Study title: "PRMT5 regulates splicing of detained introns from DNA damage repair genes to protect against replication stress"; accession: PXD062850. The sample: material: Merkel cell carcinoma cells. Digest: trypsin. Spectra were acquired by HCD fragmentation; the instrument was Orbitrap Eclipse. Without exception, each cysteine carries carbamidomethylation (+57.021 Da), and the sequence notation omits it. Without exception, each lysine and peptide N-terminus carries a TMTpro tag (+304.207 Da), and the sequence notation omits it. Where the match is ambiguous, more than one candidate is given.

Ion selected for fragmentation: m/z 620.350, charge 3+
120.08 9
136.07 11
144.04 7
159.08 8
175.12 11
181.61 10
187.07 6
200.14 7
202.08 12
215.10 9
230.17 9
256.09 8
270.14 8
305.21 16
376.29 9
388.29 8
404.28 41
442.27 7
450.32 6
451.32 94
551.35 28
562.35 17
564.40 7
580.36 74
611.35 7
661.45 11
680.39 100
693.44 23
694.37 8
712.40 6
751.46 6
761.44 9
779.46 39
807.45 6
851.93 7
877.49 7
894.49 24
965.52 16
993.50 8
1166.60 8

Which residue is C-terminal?
That is lysine (K).

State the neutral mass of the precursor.
In daltons, 1858.028, from (m/z − 1.00728) × 3.

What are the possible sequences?
VFEVN[Deamidated]ASNLEK [99%]

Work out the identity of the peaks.
y1	451.32
y2	580.36
y3	693.44
b1	404.28
b2	551.35
b3	680.39
b4	779.46
b5	894.49
b6	965.52
b8	1166.60
y2-H2O	562.35
y5-NH3	877.49
b4-H2O	761.44
a1	376.29
a4	751.46
internal AS	159.08
internal N[Deamidated]A	187.07
internal SN	202.08
internal VN[Deamidated]	215.10
immonium F	120.08
tag ion	305.21

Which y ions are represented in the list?
y1, y2 and y3.

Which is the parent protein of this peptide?
Leucine--tRNA ligase, cytoplasmic (LARS1, Q9P2J5), residues 29 to 39.